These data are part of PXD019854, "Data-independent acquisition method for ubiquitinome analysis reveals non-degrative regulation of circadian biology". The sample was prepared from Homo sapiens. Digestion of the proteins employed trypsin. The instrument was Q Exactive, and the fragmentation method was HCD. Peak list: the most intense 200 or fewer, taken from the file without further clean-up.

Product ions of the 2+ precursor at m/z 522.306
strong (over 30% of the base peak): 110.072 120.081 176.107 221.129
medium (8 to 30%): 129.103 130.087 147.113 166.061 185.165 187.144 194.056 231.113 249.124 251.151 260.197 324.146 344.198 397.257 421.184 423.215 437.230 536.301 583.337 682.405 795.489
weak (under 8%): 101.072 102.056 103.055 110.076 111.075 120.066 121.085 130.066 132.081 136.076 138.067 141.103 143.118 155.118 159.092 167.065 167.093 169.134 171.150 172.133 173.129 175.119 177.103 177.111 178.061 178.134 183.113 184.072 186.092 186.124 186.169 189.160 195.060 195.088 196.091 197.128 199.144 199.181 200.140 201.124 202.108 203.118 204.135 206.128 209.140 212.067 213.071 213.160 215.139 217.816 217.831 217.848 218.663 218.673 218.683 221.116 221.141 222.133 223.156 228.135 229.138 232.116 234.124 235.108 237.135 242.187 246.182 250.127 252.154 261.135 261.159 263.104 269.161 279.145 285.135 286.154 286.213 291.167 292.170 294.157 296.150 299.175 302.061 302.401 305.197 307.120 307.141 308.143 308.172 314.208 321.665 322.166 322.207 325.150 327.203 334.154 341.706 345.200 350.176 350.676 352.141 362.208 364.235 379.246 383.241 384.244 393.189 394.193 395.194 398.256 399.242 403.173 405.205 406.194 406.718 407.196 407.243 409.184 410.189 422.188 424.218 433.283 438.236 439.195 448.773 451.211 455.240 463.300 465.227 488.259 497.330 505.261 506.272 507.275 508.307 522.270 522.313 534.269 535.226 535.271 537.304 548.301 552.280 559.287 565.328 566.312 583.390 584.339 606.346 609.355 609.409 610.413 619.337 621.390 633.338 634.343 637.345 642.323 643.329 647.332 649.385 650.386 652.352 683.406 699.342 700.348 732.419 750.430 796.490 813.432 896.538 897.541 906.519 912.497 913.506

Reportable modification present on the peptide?
No, none.

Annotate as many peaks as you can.
147.113 = y(1) +K, 260.197 = y(2) +L, 397.257 = y(3) +H, 583.337 = y(4) +W, 682.405 = y(5) +V, 341.706 = y(5)^2, 795.489 = y(6) +I, 896.538 = y(7) +T, 448.773 = y(7)^2, 249.124 = b(2) +FT, 362.208 = b(3) +I, 129.103 = y(1)-18, 130.087 = y(1)-17, 242.187 = y(2)-18, 379.246 = y(3)-18, 565.328 = y(4)-18, 566.312 = y(4)-17, 231.113 = b(2)-18, 344.198 = b(3)-18, 221.129 = a(2), 185.165 = IV-28 internal, 187.144 = TI-28 internal, 197.128 = TI-18 internal, 213.160 = IV internal, 215.139 = TI internal, 223.156 = HL-28 internal, 251.151 = HL internal, 286.154 = VW internal, 296.150 = WH-28 internal, 314.208 = TIV internal, 324.146 = WH internal, 399.242 = IVW internal, 423.215 = VWH internal, 437.230 = WHL internal, 536.301 = IVWH internal, 110.072 = immonium H, 120.081 = immonium F, 159.092 = immonium W, 111.075 = immonium H 13C, 121.085 = immonium F 13C, 186.169 = IV-28 internal 13C, 222.133 = a(2) 13C, 232.116 = b(2)-18 13C, 250.127 = b(2) 13C, 252.154 = HL internal 13C, 325.150 = WH internal 13C, 345.200 = b(3)-18 13C, 424.218 = VWH internal 13C, 438.236 = WHL internal 13C, 537.304 = IVWH internal 13C, 584.339 = y(4) 13C, 683.406 = y(5) 13C, 796.490 = y(6) 13C, 897.541 = y(7) 13C

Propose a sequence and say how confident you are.
FTIVWHLK, firm

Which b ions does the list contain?
b2 and b3.

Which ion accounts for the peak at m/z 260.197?
The signal at m/z 260.197 is annotated y(2): the last 2 residues (LK), charge 1+.

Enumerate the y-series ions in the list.
y1, y2, y3, y4, y5, y6 and y7.

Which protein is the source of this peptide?
Transmembrane protein 87B (TMEM87B, Q96K49), residues 87 to 94.